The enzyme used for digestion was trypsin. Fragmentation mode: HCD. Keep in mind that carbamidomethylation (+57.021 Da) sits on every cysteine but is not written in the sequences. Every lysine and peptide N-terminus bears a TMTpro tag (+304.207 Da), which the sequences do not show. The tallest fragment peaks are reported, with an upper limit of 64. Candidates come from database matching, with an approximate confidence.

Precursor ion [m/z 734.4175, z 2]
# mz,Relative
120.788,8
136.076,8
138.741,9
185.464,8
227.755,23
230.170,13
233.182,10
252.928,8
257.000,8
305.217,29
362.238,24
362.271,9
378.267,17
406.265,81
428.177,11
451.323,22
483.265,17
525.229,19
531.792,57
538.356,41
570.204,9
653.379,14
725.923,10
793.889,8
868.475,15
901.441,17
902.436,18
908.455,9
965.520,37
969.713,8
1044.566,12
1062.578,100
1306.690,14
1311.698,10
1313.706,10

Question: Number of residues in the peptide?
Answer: 9 residues long.

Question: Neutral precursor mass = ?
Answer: First m/z − 1.00728, then × 2: 1466.820 Da.

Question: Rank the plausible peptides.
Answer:
1. TPPSGADSK 99%

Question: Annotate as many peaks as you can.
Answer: 305.217 whole tag; 378.267 a1; 406.265 b1; 428.177 int. PSGAD; 451.323 y1; 483.265 y7 2+; 525.229 int. PPSGAD; 531.792 y8 2+; 538.356 y2; 653.379 y3; 868.475 y6; 965.520 y7; 1044.566 y8-H2O; 1062.578 y8

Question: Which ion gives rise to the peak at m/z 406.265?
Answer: What appears at m/z 406.265 is b1, namely the first residue (T), charge 1+.